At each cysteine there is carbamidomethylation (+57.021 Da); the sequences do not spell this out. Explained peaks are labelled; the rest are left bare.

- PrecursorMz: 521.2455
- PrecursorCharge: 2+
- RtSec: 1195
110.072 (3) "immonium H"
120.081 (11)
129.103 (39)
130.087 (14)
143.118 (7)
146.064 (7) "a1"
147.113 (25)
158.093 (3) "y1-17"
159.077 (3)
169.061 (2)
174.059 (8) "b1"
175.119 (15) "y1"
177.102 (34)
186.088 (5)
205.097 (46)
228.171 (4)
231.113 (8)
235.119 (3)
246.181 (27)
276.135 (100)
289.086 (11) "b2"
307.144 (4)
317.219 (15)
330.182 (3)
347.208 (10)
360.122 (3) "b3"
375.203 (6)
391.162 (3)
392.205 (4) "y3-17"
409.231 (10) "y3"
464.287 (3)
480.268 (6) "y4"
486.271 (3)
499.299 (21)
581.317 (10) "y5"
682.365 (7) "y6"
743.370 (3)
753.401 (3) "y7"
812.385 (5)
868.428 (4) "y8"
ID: [Acetyl]-MDATTAPHR
How sure: high, 99%
Modifications: acetylation on the N-terminus; Formula: C42H68N14O15S; Calculated mass: 1040.4709 Da; Cleavages seen: 7 of 8; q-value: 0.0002; Source protein: Adenylate kinase 8 (Ak8, Q32M07); Location: 1-9; Observed mass: 1040.476 Da; Order not fixed by the main ion series: P7-H8

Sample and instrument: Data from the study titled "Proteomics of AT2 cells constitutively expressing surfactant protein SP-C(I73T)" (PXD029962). The material is from Mus musculus. Conditions of this sample: strain: C57BL/6J; material: isolated lung alveolar type 2 cells; genotype: Sftpc I73T knock-in (I73T/CreERT). The proteins had been digested by trypsin. Spectra were acquired by HCD fragmentation; the instrument was Q Exactive HF.